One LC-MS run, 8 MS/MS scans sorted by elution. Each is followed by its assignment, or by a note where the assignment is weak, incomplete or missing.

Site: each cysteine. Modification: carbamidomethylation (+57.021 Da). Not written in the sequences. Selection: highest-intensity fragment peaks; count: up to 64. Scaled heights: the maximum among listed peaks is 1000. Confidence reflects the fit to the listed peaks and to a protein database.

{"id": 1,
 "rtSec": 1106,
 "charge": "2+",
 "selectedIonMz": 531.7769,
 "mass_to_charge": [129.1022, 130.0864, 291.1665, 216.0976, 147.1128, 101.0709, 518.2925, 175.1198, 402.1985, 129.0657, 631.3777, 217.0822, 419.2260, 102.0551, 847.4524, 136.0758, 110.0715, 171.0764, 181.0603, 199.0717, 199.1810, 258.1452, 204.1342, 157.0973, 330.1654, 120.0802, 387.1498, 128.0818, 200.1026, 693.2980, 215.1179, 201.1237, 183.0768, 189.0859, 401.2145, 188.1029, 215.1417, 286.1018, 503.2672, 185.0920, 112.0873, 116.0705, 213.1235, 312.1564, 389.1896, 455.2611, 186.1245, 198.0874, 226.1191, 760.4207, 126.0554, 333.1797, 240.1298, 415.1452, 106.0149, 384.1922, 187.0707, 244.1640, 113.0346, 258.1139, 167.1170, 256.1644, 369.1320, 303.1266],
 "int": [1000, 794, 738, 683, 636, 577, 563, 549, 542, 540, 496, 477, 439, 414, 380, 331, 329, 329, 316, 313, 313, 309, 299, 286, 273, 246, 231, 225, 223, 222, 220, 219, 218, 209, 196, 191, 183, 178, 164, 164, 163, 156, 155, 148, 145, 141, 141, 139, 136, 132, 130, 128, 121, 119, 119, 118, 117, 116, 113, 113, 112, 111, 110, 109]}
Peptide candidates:
1) TNSELVQSGK [firm]
Share of listed intensity explained: 52%
Precursor neutral mass: 1061.539 Da
Residues the ladder does not order: T1-N2
Peak labels: 147.1128 is y1, 204.1342 is y2, 291.1665 is y3, 419.2260 is y4, 518.2925 is y5, 631.3777 is y6, 760.4207 is y7, 847.4524 is y8, 216.0976 is b2, 303.1266 is b3, 129.1022 is y1-H2O, 130.0864 is y1-NH3, 186.1245 is y2-H2O, 401.2145 is y4-H2O, 402.1985 is y4-NH3, 198.0874 is b2-H2O, 199.0717 is b2-NH3, 286.1018 is b3-NH3, 415.1452 is b4-NH3, 188.1029 is a2, 312.1564 is internal-SEL-H2O, 330.1654 is internal-SEL, 101.0709 is imm. Q, 102.0551 is imm. E

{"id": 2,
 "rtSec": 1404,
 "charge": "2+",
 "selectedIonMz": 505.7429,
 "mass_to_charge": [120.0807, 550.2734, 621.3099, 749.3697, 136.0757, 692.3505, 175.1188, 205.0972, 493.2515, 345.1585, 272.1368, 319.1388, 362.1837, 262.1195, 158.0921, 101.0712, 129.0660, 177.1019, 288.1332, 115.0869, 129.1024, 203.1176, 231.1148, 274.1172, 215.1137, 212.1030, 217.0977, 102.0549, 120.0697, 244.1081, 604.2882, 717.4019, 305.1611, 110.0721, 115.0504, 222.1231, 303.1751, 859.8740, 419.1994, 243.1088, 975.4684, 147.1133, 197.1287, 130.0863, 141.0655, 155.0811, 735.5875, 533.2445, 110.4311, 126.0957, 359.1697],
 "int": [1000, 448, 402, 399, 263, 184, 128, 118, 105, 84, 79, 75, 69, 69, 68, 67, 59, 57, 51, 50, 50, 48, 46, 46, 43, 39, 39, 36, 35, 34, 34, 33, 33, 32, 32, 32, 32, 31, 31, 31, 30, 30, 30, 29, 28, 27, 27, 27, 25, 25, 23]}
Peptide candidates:
1) GGFGAAGGFGGR [firm]
Share of listed intensity explained: 72%
From protein: Keratin, type II cytoskeletal 2 epidermal (KRT2, P35908)
Protein positions: 81-92
Taxon: Homo sapiens
Precursor neutral mass: 1009.471 Da
Residues the ladder does not order: G8-G11
Peak labels: 175.1188 is y1, 493.2515 is y5, 550.2734 is y6, 621.3099 is y7, 692.3505 is y8, 749.3697 is y9, 115.0504 is b2, 262.1195 is b3, 319.1388 is b4, 158.0921 is y1-NH3, 215.1137 is y2-NH3, 272.1368 is y3-NH3, 419.1994 is y4-NH3, 533.2445 is y6-NH3, 604.2882 is y7-NH3, 244.1081 is b3-H2O, 101.0712 is internal-GA-CO, 129.0660 is internal-GA, 177.1019 is internal-GF-CO, 205.0972 is internal-GF, 120.0807 is imm. F

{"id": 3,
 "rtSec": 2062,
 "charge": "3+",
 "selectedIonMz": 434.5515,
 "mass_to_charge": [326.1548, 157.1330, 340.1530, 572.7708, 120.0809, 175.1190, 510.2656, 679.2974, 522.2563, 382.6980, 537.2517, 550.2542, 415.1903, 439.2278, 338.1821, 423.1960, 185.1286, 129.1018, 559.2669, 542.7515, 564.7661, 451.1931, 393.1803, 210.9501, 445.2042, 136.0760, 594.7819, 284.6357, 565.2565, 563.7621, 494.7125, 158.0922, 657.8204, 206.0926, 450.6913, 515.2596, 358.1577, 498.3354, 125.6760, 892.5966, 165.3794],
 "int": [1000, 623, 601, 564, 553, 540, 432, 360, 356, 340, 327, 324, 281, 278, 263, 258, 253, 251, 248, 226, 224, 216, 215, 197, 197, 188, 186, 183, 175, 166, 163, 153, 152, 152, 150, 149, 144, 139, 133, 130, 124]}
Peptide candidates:
1) LALDVEIATYR with a calcium ion in place of two protons (+37.947 Da) (unlocalised) [good]
Precursor neutral mass: 1300.633 Da
Peak labels: 175.1190 is y1, 338.1821 is y2, 439.2278 is y3, 510.2656 is y4, 559.2669 is y9++, 594.7819 is y10++, 185.1286 is b2, 550.2542 is b5, 679.2974 is b6, 158.0922 is y1-NH3, 157.1330 is a2, 522.2563 is a5, 136.0760 is imm. Y

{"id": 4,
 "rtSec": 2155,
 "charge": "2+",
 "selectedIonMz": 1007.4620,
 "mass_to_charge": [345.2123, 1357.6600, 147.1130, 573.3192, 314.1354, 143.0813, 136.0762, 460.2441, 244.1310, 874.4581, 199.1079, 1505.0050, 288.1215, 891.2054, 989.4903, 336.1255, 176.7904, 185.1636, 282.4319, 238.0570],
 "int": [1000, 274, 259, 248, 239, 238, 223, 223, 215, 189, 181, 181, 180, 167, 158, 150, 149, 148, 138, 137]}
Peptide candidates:
1) AATGEYGDM(ox)IDMGILDPTK [good]
Share of listed intensity explained: 73%
From protein: Chaperonin GroEL (groL, A0ABD4KMS5)
Protein positions: 480-498
Taxon: Vibrio anguillarum
Precursor neutral mass: 2012.909 Da
Residues the ladder does not order: G4-I10, M12-I14, P17-T18
Peak labels: 147.1130 is y1, 345.2123 is y3, 460.2441 is y4, 573.3192 is y5, 874.4581 is y8, 989.4903 is y9, 143.0813 is b2, 244.1310 is b3, 1357.6600 is y13-CH4SO, 199.1079 is internal-PT, 314.1354 is internal-DPT, 136.0762 is imm. Y

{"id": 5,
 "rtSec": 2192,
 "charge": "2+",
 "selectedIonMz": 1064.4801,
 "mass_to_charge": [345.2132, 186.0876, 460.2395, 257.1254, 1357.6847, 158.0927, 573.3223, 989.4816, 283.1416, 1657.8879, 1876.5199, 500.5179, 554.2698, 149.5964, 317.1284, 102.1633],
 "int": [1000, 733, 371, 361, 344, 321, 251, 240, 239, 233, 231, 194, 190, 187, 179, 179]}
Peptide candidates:
1) NAATGEYGDM(ox)IDMGILDPTK [fair]
2) NAATGEYGDMIDM(ox)GILDPTK [speculative]
The site of the modification is ambiguous.
From protein: Chaperonin GroEL (groL, A0ABD4KMS5)
Protein positions: 479-498
Taxon: Vibrio anguillarum
Precursor neutral mass: 2126.946 Da
Peak labels, taking the likeliest candidate: 345.2132 is y3, 460.2395 is y4, 573.3223 is y5, 989.4816 is y9, 186.0876 is b2, 257.1254 is b3, 158.0927 is a2

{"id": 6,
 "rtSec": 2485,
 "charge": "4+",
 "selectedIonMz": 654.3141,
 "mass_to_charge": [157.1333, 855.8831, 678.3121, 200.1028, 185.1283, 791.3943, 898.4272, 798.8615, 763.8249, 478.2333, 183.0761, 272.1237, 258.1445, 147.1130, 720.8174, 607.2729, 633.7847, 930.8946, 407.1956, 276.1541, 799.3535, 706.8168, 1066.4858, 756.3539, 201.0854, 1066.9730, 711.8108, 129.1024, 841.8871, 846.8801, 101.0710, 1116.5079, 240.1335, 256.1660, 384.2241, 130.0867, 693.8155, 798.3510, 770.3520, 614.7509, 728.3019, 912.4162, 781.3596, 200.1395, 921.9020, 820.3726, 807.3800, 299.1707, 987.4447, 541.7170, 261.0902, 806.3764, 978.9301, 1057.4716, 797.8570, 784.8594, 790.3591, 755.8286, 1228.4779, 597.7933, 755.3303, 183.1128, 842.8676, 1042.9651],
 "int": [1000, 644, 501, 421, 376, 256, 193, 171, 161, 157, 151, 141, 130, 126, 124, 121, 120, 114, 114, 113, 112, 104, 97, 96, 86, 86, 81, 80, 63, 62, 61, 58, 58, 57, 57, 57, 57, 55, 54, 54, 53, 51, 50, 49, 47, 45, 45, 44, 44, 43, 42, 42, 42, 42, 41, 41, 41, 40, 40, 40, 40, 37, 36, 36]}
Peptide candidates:
1) AIAQVGTISANSDSSVGNIIAEAMEK, carrying a calcium ion in place of two protons (+37.947 Da) at an undetermined site [good]
Precursor neutral mass: 2613.227 Da
Peak labels: 147.1130 is y1, 276.1541 is y2, 407.1956 is y3, 478.2333 is y4, 607.2729 is y5, 678.3121 is y6, 791.3943 is y7, 930.8946 is y18++, 987.4447 is y19++, 1066.4858 is y21++, 185.1283 is b2, 256.1660 is b3, 384.2241 is b4, 129.1024 is y1-H2O, 130.0867 is y1-NH3, 258.1445 is y2-H2O, 842.8676 is y16-H2O++, 921.9020 is y18-H2O++, 978.9301 is y19-NH3++, 1057.4716 is y21-H2O++, 157.1333 is a2, 183.0761 is internal-AE-H2O, 200.1028 is internal-AQ, 201.0854 is internal-AE, 261.0902 is internal-ME, 272.1237 is internal-AEA, 299.1707 is internal-AQV, 101.0710 is imm. Q

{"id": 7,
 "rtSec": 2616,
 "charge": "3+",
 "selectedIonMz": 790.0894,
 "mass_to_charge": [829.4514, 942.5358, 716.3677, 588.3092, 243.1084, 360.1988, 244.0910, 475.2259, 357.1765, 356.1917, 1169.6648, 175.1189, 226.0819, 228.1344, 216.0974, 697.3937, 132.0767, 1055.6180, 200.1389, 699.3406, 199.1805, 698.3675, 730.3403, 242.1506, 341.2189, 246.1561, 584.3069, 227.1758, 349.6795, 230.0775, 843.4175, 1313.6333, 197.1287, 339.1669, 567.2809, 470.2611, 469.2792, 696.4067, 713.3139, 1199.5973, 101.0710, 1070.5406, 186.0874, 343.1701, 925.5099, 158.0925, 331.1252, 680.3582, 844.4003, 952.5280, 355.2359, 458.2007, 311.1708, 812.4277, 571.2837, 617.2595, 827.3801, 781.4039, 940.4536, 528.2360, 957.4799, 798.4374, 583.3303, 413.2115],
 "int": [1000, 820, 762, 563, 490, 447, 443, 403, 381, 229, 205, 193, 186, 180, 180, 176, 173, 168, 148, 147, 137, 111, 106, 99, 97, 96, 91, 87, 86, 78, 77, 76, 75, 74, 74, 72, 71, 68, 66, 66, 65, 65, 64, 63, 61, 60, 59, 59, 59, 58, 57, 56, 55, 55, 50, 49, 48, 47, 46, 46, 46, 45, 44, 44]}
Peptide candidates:
1) NQILN(deam)LTTDNANILLQIDNAR [tentative]
2) N(deam)QILNLTTDNANILLQIDNAR [speculative]
3) NQ(deam)ILNLTTDNANILLQIDNAR [speculative]
The site of the modification is ambiguous.
From protein: Keratin, type I cytoskeletal 10 (KRT10, P13645)
Protein positions: 208-228
Taxon: Homo sapiens
Precursor neutral mass: 2367.246 Da
Peak labels, taking the likeliest candidate: 175.1189 is y1, 246.1561 is y2, 360.1988 is y3, 475.2259 is y4, 588.3092 is y5, 716.3677 is y6, 829.4514 is y7, 942.5358 is y8, 1055.6180 is y9, 1169.6648 is y10, 243.1084 is b2, 356.1917 is b3, 469.2792 is b4, 584.3069 is b5, 697.3937 is b6, 798.4374 is b7, 1199.5973 is b11, 1313.6333 is b12, 158.0925 is y1-NH3, 343.1701 is y3-NH3, 458.2007 is y4-NH3, 571.2837 is y5-NH3, 699.3406 is y6-NH3, 349.6795 is y6-H2O++, 812.4277 is y7-NH3, 925.5099 is y8-NH3, 226.0819 is b2-NH3, 339.1669 is b3-NH3, 567.2809 is b5-NH3, 680.3582 is b6-NH3, 781.4039 is b7-NH3, 186.0874 is internal-NA, 199.1805 is internal-IL-CO, 200.1389 is internal-NI-CO, 227.1758 is internal-IL, 228.1344 is internal-NI, 230.0775 is internal-DN, 242.1506 is internal-QI, 331.1252 is internal-TDN, 341.2189 is internal-NIL, 355.2359 is internal-QIL, 357.1765 is internal-QID, 413.2115 is internal-NANI, 470.2611 is internal-QILN(deam), 101.0710 is imm. Q

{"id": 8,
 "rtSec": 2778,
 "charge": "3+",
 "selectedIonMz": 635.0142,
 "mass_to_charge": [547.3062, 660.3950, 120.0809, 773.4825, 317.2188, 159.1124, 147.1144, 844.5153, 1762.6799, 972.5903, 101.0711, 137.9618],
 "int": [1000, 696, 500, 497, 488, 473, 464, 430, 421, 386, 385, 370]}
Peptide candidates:
1) DGTTTATVLAQAIITEGLK [good]
Share of listed intensity explained: 79%
From protein: Chaperonin GroEL (groL, A0ABD4KMS5)
Protein positions: 87-105
Taxon: Vibrio anguillarum
Precursor neutral mass: 1902.021 Da
Residues the ladder does not order: D1-A10, T15-E16, G17-L18
Peak labels: 147.1144 is y1, 317.2188 is y3, 159.1124 is y3++, 547.3062 is y5, 660.3950 is y6, 773.4825 is y7, 844.5153 is y8, 972.5903 is y9, 101.0711 is imm. Q

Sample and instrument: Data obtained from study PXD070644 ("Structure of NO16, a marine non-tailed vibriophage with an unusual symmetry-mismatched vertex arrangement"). Organisms in this study: Vibrio anguillarum and Elsinorevirus NO16. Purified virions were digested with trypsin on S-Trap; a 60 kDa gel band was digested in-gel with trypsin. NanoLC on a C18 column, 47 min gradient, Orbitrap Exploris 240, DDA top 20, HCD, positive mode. The sample: material: SDS-PAGE gel band (60 kDa) of purified phage preparation; extract: in-gel trypsin digestion. The proteins underwent trypsin digestion. Run on Orbitrap Exploris 240, fragmented with HCD.